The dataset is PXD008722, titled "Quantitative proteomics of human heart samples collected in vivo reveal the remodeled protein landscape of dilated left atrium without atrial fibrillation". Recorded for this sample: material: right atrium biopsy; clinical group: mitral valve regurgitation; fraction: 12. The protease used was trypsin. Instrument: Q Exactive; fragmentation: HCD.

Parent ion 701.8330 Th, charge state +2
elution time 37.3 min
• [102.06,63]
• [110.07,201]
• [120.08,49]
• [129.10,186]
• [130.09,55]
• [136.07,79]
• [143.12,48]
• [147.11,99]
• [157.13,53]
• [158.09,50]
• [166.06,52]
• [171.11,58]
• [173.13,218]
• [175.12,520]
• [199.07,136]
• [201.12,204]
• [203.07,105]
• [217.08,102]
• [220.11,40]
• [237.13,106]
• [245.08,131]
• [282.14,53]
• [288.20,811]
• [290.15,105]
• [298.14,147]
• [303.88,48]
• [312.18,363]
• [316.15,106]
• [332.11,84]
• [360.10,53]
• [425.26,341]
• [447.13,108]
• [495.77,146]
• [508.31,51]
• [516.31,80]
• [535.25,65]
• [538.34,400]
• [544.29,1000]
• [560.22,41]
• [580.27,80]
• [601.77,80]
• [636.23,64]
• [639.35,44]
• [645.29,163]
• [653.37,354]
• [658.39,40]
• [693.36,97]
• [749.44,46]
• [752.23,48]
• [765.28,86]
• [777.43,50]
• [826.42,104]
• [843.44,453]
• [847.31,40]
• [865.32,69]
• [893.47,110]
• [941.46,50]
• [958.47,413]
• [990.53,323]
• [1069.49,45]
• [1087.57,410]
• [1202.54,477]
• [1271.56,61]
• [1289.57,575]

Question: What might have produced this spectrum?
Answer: ISDEDW[Trp->Kynurenin]DIIHR - high

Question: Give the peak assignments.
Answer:
E immonium: 102.06
H immonium: 110.07
y1-NH3: 158.09
a2: 173.13
y1: 175.12
b2: 201.12
internal-SD: 203.07
internal-DE-CO: 217.08
internal-DE: 245.08
b3-H2O: 298.14
y2: 312.18
b3: 316.15
internal-SDE: 332.11
internal-DED: 360.10
y3: 425.26
internal-SDED: 447.13
y8-H2O^2+: 535.25
y4: 538.34
b5: 560.22
y9^2+: 601.77
y10^2+: 645.29
y5: 653.37
y6-NH3: 826.42
y6: 843.44
b7-H2O: 847.31
b7: 865.32
y7: 958.47
y9: 1202.54
y10-H2O: 1271.56
y10: 1289.57

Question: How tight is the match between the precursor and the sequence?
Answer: Using the theoretical m/z of 701.8335, one obtains an error of -0.7 ppm.

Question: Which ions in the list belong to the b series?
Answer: b2, b3, b5 and b7.